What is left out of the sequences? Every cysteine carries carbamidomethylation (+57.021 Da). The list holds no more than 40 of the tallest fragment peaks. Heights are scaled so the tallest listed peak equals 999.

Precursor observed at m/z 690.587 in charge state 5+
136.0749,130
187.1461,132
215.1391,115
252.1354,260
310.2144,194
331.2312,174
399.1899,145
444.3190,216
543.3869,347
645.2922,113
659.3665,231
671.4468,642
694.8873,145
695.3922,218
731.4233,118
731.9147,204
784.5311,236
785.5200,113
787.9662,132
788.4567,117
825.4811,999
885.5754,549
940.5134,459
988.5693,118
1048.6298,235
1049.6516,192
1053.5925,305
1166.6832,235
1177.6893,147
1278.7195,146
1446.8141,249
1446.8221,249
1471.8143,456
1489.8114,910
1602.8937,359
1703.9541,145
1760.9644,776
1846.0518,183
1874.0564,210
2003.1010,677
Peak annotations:
136.0749: imm. Y
187.1461: TI-CO internal
215.1391: TI internal
331.2312: y3
399.1899: EPAT internal
444.3190: y4
543.3869: y5
659.3665: b12++
671.4468: y6
694.8873: b13++
695.3922: b13++ M+1
784.5311: y7
885.5754: y8
988.5693: b9
1048.6298: y9
1177.6893: y10
1278.7195: y11
1446.8221: y13
1471.8143: b14-H2O
1489.8114: b14
1602.8937: b15
1703.9541: b16
1760.9644: b17
1846.0518: a18
1874.0564: b18
2003.1010: b19
Putative peptide: EVVPRPRPGVTEATITGLEPATEYTIQVIALK
Match probability: 99%
Mods: none
Intensity explained: 68%
Backbone bonds with an ion: 18 of 31
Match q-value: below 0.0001

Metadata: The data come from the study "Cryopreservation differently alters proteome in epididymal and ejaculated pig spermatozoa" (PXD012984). This sample is of Sus scrofa domesticus origin. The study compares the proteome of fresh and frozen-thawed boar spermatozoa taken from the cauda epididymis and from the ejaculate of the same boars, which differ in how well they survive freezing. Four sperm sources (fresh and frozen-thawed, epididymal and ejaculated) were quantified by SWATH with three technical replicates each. The sample: material: spermatozoa. Protein digestion was performed with trypsin. Instrument used: TripleTOF 5600.